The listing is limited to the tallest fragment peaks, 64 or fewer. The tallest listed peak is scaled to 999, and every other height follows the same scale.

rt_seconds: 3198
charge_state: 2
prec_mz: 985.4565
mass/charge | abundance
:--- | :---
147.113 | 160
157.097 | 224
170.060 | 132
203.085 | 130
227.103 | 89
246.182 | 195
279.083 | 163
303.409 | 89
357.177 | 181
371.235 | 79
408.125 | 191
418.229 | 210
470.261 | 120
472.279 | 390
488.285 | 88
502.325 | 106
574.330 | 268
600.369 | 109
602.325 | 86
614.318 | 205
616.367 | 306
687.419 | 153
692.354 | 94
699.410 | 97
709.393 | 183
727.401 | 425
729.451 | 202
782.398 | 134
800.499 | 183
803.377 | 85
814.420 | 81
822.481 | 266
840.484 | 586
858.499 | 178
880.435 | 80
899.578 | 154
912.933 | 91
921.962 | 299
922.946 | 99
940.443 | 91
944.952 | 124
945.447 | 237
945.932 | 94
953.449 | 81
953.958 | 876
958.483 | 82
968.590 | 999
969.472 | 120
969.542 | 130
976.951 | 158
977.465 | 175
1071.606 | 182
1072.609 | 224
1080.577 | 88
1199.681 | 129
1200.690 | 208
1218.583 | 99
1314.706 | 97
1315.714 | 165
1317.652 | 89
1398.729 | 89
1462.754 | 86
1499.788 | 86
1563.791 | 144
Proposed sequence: M[Oxidation]METM[Oxidation]DQGDVIIRPSSK (low, 55%); alternatively MM[Oxidation]ETM[Oxidation]DQGDVIIRPSSK (low, 45%)
Organism: Homo sapiens | Neutral mass: 1968.898 Da
Interpreted peaks, assuming the first:
m/z 147.113: y1
m/z 418.229: y4
m/z 574.330: y5
m/z 687.419: y6
m/z 800.499: y7
m/z 1071.606: y10
m/z 1199.681: y11
m/z 1314.706: y12
m/z 279.083: b2
m/z 408.125: b3
m/z 976.951: precursor-NH3++
m/z 1072.609: y10 isotope

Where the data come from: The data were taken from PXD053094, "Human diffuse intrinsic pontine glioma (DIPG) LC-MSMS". The sample material stems from Homo sapiens. Experimental condition: material: anti-Flag immunoprecipitate from whole-cell lysate; extract: Flag affinity pull-down, SDS-PAGE gel bands. The protein sample was treated with trypsin for digestion. The measurements used Q Exactive HF as the mass spectrometer and HCD for fragmentation.